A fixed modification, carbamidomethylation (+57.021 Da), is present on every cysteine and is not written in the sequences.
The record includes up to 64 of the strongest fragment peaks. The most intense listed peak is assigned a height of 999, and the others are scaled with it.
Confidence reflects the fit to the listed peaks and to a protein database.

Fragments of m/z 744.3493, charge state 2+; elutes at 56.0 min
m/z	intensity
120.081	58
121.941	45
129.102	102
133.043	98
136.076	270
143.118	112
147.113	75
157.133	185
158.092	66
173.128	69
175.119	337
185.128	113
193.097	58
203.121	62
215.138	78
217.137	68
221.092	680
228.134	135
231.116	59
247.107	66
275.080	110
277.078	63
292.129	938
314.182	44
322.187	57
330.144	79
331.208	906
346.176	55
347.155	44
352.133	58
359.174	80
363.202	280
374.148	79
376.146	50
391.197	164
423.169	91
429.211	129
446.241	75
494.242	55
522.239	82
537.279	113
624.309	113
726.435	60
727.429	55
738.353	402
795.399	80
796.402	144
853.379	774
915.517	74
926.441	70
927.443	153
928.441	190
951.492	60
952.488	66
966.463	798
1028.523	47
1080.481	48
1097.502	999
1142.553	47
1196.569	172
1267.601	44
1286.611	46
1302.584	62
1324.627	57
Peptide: YGAVMIDNSSQFR - 99%
Mods: none
Calculated mass: 1486.6875 Da
Error: -2.3 ppm
Explained intensity: 64%
Bond coverage: 11 of 12
Observed mass: 1486.684 Da
Fragment annotation: Imm-F 120.081; Imm-Y 136.076; y1-NH3 158.092; y1 175.119; a2 193.097; internal VM-CO 203.121; b2 221.092; internal GAV 228.134; internal VM 231.116; b3 292.129; y2 322.187; internal GAVM 359.174; a4 363.202; b4 391.197; a5 494.242; b5 522.239; y4 537.279; y5 624.309; y6 738.353; y7 853.379; y8 966.463; y9-NH3 1080.481; y9 1097.502; y10 1196.569; y11 1267.601; y12 1324.627

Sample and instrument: Source organism: Segatella baroniae B14. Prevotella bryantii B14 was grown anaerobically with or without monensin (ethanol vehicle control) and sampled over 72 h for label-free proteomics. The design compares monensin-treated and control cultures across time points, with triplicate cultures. Sample details: strain: B14; material: cells; medium: M2-B. The protein sample was treated with trypsin for digestion. Which instrument and fragmentation? Q Exactive HF and HCD.